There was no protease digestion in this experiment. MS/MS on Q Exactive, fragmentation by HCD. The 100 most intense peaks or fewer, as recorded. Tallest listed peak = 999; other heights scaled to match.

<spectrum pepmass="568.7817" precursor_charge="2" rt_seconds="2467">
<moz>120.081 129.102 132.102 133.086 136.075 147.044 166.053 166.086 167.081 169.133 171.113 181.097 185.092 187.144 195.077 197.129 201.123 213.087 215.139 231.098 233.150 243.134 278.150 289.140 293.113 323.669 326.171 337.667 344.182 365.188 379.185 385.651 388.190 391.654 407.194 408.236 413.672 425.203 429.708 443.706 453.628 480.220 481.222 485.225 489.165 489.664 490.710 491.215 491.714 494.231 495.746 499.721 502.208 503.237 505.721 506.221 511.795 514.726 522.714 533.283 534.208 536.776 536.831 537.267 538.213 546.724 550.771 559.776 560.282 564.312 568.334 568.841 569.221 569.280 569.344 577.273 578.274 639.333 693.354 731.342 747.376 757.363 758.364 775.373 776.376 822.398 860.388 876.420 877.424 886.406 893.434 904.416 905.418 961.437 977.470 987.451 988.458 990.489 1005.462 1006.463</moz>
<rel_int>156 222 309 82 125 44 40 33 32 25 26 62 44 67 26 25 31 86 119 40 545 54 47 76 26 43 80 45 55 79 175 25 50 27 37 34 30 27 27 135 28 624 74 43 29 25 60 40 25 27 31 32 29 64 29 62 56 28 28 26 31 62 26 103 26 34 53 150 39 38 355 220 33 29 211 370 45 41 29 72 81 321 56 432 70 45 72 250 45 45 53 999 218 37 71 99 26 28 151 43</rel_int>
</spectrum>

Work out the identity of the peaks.
132.102 [y1 +L] | 233.150 [y2 +T] | 480.220 [b4] | 577.273 [b5 +P] | 289.140 [b5^2] | 337.667 [b6^2 +P] | 775.373 [b7 +T] | 388.190 [b7^2] | 904.416 [b8 +E] | 1005.462 [b9 +T] | 503.237 [b9^2] | 215.139 [y2-H2O] | 344.182 [y3-H2O] | 639.333 [y6-H2O] | 757.363 [b7-H2O] | 379.185 [b7-H2O^2] | 886.406 [b8-H2O] | 443.706 [b8-H2O^2] | 987.451 [b9-H2O] | 494.231 [b9-H2O^2] | 181.097 [a2] | 747.376 [a7] | 876.420 [a8] | 977.470 [a9] | 559.776 [prec-H2O^2] | 185.092 [internal DP-CO] | 213.087 [internal DP] | 231.098 [internal TE] | 425.203 [internal PPTE] | 481.222 [b4 13C] | 560.282 [prec-H2O^2 13C] | 578.274 [b5 13C] | 758.364 [b7-H2O 13C] | 776.376 [b7 13C] | 877.424 [a8 13C] | 905.418 [b8 13C] | 988.458 [b9-H2O 13C] | 1006.463 [b9 13C]

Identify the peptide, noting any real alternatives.
(pyro)-QPRDPPTETL - 0.99
Probable second peptide in the scan: M(ox)PAEEFREL, 2+, precursor 569.27. Ions: 564.312 [y4] | 693.354 [y5] | 822.398 [y6] | 893.434 [y7] | 990.489 [y8]